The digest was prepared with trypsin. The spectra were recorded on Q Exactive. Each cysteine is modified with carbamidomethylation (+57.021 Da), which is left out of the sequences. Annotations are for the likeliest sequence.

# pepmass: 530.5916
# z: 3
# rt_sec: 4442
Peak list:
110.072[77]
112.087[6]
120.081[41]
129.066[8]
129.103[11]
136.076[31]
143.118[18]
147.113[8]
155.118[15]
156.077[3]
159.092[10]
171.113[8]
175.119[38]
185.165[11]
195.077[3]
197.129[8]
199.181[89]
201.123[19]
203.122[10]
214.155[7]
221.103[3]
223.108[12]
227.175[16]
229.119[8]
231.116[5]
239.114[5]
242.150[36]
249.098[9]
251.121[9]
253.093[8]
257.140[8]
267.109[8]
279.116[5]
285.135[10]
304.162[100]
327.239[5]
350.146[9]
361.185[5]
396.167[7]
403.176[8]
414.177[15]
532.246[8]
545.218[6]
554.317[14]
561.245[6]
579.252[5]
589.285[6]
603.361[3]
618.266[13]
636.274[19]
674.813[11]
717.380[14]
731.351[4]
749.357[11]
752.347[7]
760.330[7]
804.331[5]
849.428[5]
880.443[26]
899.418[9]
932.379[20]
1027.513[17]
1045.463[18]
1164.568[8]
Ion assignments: 175.119 [y1+ +R], 304.162 [y2+ +E], 532.246 [y8++], 618.266 [y10++ +GD], 674.813 [y11++ +L], 731.351 [y12++ +I], 129.066 [b2+ +AG], 242.150 [b3+ +I], 804.331 [y6-NH3+], 214.155 [a3+], 403.176 [internal DMR], 112.087 [immonium R-NH3]
Putative peptide: AGILGDLEDMRDER
Confidence: good
Modifications: none | Molecular formula: C64H108N20O25S | Calculated monoisotopic mass: 1588.7515 Da | Precursor mass error: +0.9 ppm | Intensity explained: 26% | Cleavages seen: 6 of 13 | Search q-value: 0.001 | Stretches of unproven order: A1-G2, G5-D6, L7-D12